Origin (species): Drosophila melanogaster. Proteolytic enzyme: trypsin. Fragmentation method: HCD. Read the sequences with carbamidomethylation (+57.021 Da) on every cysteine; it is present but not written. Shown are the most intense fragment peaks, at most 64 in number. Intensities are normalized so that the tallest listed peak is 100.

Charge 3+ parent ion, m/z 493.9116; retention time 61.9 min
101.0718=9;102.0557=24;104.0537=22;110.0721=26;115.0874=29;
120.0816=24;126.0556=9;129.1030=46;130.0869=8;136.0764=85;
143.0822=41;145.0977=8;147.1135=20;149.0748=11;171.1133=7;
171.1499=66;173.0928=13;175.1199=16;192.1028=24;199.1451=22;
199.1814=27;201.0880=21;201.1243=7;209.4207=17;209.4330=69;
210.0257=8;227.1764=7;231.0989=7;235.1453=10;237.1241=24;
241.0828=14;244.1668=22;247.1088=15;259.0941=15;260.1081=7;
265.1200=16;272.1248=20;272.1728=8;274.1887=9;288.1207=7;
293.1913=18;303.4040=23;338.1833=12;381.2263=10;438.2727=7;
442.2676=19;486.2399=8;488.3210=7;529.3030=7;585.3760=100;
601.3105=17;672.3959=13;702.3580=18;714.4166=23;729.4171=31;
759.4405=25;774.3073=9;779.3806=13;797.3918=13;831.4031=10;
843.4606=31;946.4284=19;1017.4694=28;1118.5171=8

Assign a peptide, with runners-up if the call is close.
VVYTADETGYHPK
Match probability: 99%

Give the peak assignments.
102.0557 (E immonium), 110.0721 (H immonium), 129.1030 (y1-H2O), 130.0869 (y1-NH3), 136.0764 (Y immonium), 147.1135 (y1), 171.1499 (a2), 199.1451 (b2), 244.1668 (y2), 288.1207 (int TAD), 381.2263 (y3), 601.3105 (y5), 702.3580 (y6), 831.4031 (y7), 946.4284 (y8), 1017.4694 (y9), 1118.5171 (y10)

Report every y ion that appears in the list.
y1, y2, y3, y5, y6, y7, y8, y9 and y10.

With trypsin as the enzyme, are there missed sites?
There are none.

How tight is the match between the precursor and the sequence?
theoretical_mz=493.9087; error=+5.9 ppm.